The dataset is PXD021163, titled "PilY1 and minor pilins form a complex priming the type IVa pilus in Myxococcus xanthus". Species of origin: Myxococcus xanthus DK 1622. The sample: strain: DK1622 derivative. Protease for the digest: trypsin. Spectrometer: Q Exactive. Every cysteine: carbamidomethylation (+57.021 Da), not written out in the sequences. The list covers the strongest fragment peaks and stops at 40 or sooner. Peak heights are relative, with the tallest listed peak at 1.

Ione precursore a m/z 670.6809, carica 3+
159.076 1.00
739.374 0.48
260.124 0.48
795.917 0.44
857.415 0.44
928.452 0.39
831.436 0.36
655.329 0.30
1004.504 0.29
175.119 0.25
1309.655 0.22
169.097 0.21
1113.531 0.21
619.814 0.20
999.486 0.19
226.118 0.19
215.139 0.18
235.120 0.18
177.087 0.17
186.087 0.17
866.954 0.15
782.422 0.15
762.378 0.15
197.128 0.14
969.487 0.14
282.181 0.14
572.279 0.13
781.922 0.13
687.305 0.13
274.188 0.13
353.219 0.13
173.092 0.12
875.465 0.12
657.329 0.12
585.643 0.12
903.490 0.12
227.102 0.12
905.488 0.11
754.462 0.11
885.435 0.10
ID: KDGQYGLIEPHAPAIAATGT
Confidence: firm, 99%
Elemental formula: C89H140N24O29
Matched intensity: 63%
Bond coverage: 10 of 19
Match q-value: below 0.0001
Protein match: Ribosome hibernation promoting factor (yfiA, Q1DDE8)
Residues: 202-221
Observed mass: 2009.021 Da
Fragment matches:
159.076 1.00 (y2-H2O)
739.374 0.48 (b14 2+)
260.124 0.48 (y3-H2O)
795.917 0.44 (b15 2+)
857.415 0.44 (n/a)
928.452 0.39 (n/a)
831.436 0.36 (b16 2+)
655.329 0.30 (b12 2+)
1004.504 0.29 (b9)
175.119 0.25 (n/a)
1309.655 0.22 (b12)
169.097 0.21 (int AP)
1113.531 0.21 (n/a)
619.814 0.20 (b11 2+)
999.486 0.19 (n/a)
226.118 0.19 (b2-H2O)
215.139 0.18 (n/a)
235.120 0.18 (int PH)
177.087 0.17 (y2)
186.087 0.17 (int GQ)
866.954 0.15 (b17 2+)
782.422 0.15 (n/a)
762.378 0.15 (b7)
197.128 0.14 (n/a)
969.487 0.14 (n/a)
282.181 0.14 (int PAI)
572.279 0.13 (n/a)
781.922 0.13 (n/a)
687.305 0.13 (n/a)
274.188 0.13 (n/a)
353.219 0.13 (int APAI)
173.092 0.12 (int AT)
875.465 0.12 (b8)
657.329 0.12 (n/a)
585.643 0.12 (n/a)
903.490 0.12 (n/a)
227.102 0.12 (b2-NH3)
905.488 0.11 (n/a)
754.462 0.11 (n/a)
885.435 0.10 (n/a)